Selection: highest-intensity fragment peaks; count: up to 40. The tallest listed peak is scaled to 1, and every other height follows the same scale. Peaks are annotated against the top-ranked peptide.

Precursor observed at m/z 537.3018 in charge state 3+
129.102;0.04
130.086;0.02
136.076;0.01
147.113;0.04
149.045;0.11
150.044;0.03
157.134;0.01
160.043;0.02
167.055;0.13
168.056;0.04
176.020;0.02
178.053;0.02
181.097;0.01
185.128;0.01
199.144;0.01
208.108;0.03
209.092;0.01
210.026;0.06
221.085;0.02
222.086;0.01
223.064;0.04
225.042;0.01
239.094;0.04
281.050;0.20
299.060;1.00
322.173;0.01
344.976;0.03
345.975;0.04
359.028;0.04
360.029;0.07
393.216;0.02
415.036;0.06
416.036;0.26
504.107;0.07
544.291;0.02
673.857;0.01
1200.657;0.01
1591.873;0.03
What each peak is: 147.113: y1, 544.291: y10++, 1200.657: y11, 129.102: y1-H2O, 130.086: y1-NH3, 208.108: b2-H2O, 209.092: b2-NH3, 322.173: b3-NH3, 393.216: b4-NH3, 673.857: b13-H2O++
Sequences that fit:
1. QPIAIVGEDRVEGVK: uncertain

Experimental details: Proteins were digested with trypsin. Acquisition instrument: Orbitrap Fusion. Where isotope peaks gave a fragment's charge, it was converted to its singly charged m/z.